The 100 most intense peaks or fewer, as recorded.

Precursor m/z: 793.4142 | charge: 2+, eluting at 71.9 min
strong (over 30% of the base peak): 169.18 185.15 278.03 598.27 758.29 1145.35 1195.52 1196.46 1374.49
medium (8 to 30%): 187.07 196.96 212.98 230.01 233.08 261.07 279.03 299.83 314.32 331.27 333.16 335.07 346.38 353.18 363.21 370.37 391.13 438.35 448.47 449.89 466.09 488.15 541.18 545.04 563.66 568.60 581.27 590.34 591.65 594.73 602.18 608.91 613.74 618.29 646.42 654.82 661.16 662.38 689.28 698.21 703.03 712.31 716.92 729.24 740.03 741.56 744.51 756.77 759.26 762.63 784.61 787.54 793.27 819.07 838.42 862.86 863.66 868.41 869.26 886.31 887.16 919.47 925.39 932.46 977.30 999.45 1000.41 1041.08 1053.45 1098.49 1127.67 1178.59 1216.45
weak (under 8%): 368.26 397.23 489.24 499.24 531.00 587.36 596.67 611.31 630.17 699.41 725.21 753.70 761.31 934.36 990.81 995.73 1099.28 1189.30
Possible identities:
  YNLPVLQPVNDEGK | confident, 99%
Modified residues: none
Calculated mass: 1584.8148 Da
Precursor error: -0.6 ppm
Matched intensity: 40%
Protein's organism: Filifactor alocis
Neutral mass: 1584.814 Da
Ions assigned: 187.07: y2-17, 261.07: b2-17, 278.03: b2, 333.16: y3, 363.21: a3, 391.13: b3, 488.15: b4, 489.24: b4 13C, 587.36: b5, 598.27: y11(2+), 654.82: y12(2+), 661.16: y6, 758.29: y7, 759.26: y7 13C, 784.61: parent-18(2+), 886.31: y8, 925.39: b8, 999.45: y9, 1000.41: y9 13C, 1098.49: y10, 1195.52: y11, 1196.46: y11 13C

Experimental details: Derived from Filifactor alocis. Conditions of this sample: material: cells; medium: fastidious anaerobe agar; time: 3 days; extract: tryptic digest (PreOmics iST). Digestion protease: trypsin. These are HCD spectra acquired on Orbitrap Fusion. Fragment m/z values are accurate only to about 0.5.